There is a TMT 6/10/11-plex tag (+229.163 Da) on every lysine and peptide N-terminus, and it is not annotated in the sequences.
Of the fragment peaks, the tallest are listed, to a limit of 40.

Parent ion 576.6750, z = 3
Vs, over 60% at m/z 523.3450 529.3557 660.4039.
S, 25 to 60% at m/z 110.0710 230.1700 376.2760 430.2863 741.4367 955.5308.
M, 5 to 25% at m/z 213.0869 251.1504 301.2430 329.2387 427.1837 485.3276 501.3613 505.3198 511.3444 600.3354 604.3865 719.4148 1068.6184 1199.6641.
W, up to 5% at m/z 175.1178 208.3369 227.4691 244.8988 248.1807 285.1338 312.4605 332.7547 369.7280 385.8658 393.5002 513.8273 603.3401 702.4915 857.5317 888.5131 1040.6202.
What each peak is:
376.2760: y1
523.3450: y2
660.4039: y3
888.5131: y5
1199.6641: y8
600.3354: y8^2+
329.2387: b1
430.2863: b2
529.3557: b3
741.4367: b5
955.5308: b7
1068.6184: b8
603.3401: b9^2+
511.3444: b3-18
301.2430: a1
501.3613: a3
1040.6202: a8
213.0869: internal PD
251.1504: internal LH
285.1338: internal HF
427.1837: internal PDVD
110.0710: H immonium
230.1700: tag ion
Possible sequences:
* VTVPDVDLHFK (very strong, 99%)
Formula: C75[13C]8H132N16[15N]2O21
Monoisotopic mass: 1727.0024 Da
Precursor error: +0.5 ppm
Matched intensity: 87%
Cleavages seen: 9 of 10
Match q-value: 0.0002
Order not fixed by the main ion series: P4-D5

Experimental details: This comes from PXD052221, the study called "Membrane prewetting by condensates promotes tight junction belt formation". Organism of origin: Canis lupus familiaris. The sample: strain: MDCK-II. The digestion used trypsin. The data come from Orbitrap Fusion Lumos.